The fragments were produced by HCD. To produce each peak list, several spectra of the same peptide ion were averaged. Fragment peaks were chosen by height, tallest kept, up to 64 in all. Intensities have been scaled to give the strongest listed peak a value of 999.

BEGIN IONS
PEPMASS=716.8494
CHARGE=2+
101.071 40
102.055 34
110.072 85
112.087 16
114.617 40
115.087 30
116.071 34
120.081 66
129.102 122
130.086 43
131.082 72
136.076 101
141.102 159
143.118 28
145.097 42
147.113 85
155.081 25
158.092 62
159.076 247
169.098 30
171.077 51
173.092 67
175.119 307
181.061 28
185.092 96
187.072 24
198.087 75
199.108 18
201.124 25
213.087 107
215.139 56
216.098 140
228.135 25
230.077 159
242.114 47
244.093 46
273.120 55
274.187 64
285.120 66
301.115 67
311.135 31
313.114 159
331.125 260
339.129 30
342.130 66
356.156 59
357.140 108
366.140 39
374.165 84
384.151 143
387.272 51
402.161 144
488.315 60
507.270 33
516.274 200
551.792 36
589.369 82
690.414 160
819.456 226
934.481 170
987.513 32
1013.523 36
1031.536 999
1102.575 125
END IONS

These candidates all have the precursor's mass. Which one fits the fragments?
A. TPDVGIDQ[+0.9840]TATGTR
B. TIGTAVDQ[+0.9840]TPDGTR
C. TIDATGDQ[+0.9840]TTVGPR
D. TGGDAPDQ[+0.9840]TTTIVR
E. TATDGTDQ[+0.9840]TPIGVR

D
Matched b and y ions per candidate: 2 for A, 2 for B, 2 for C, 16 for D and 4 for E.

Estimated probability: 99%
Labelled peaks:
112.09 → R-NH3 immonium
131.08 → a2
141.10 → internal AP-CO
158.09 → y1-NH3
159.08 → b2
169.10 → internal AP
175.12 → y1
185.09 → internal PD-CO
187.07 → internal DA
198.09 → b3-H2O
213.09 → internal PD
215.14 → internal TI
216.10 → b3
230.08 → internal GGD
244.09 → internal GDA
274.19 → y2
301.12 → internal GGDA
313.11 → b4-H2O
331.13 → b4
342.13 → internal PDQ[+0.9840]
374.17 → a5
384.15 → b5-H2O
387.27 → y3
402.16 → b5
488.32 → y4
507.27 → y9-H2O++
516.27 → y9++
551.79 → y10++
589.37 → y5
690.41 → y6
819.46 → y7
934.48 → y8
1013.52 → y9-H2O
1031.54 → y9
1102.58 → y10